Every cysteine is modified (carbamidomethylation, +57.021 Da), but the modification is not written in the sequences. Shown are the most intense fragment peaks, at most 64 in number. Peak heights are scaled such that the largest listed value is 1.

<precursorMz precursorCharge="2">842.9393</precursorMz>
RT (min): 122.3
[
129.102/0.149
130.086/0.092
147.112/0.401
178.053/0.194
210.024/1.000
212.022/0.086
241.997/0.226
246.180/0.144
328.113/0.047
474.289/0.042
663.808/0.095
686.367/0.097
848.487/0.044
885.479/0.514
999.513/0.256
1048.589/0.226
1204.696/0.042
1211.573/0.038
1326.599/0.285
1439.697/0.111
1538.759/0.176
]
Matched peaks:
  147.112 y1 +K
  246.180 y2 +V
  474.289 y4 +DL
  686.367 y6 +PD
  999.513 b9
  1211.573 b11 +PD
  1326.599 b12 +D
  663.808 b12++
  1439.697 b13 +L
  1538.759 b14 +V
  130.086 y1-NH3
  129.102 a2
  328.113 internal PDD
Hits:
1. VGESLREVEPDDLVK (very likely)
Modified residues: none
Error: -2.3 ppm
Matched intensity: 45%
Bonds covered: 5 of 14
Order not fixed by the main ion series: V1-E9, P10-D11

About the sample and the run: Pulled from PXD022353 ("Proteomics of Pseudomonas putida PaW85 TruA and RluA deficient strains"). The sample was prepared from Pseudomonas putida KT2440. Sample details: strain: PaW85 (KT2440 isogenic); material: whole cells; genotype: rluA deletion; medium: M9 glucose + casamino acids; time: mid-log phase. For digestion, trypsin was used. The instrument in this experiment was LTQ Orbitrap XL.